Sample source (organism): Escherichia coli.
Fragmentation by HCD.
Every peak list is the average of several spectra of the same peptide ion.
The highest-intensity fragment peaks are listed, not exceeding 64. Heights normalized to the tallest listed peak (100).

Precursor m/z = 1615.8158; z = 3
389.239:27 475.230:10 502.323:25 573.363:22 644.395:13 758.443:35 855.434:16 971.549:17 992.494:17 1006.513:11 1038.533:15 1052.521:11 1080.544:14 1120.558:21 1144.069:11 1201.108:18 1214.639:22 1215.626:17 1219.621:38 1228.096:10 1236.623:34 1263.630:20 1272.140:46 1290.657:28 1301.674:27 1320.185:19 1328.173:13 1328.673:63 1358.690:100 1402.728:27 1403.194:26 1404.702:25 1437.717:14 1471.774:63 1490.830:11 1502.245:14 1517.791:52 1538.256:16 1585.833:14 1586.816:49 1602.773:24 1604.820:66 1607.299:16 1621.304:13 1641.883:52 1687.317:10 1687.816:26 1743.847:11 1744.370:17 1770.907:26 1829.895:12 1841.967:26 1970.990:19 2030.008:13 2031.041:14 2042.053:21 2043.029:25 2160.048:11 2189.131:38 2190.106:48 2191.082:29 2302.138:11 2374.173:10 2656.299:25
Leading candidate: LQEHFTVHQVANLSPQTVEQNAAIFAEAEGLLGSNENVDAALLEK
Reliability: 0.99
Calculated monoisotopic mass: 4844.4257 Da
Cleavages seen: 26 of 44
Stretches of unproven order: L1-V7, P15-Q16, T17-V18, E19-Q20, A28-G30, G33-S34, N35-D39, L43-K45
Fragment ions: 389.239 y3, 502.323 y4, 573.363 y5, 644.395 y6, 855.434 b7, 992.494 b8, 1006.513 b18-H2O++, 1120.558 b9, 1144.069 b20++, 1201.108 b21++, 1214.639 y24-NH3++, 1215.626 y11, 1219.621 b10, 1228.096 b22-NH3++, 1236.623 b22++, 1263.630 b23-NH3++, 1272.140 b23++, 1290.657 b11, 1320.185 b24-NH3++, 1328.673 b24++, 1404.702 b12, 1437.717 b26++, 1502.245 b27++, 1517.791 b13, 1585.833 y15, 1586.816 b14-H2O, 1604.820 b14, 1621.304 y31++, 1687.317 b31++, 1687.816 b31++ iso1, 1743.847 b32++, 1744.370 b32++ iso1, 1829.895 b16, 2030.008 b18, 2031.041 b18 iso1, 2043.029 y20, 2190.106 y21, 2191.082 y21 iso1, 2374.173 y23, 2656.299 b24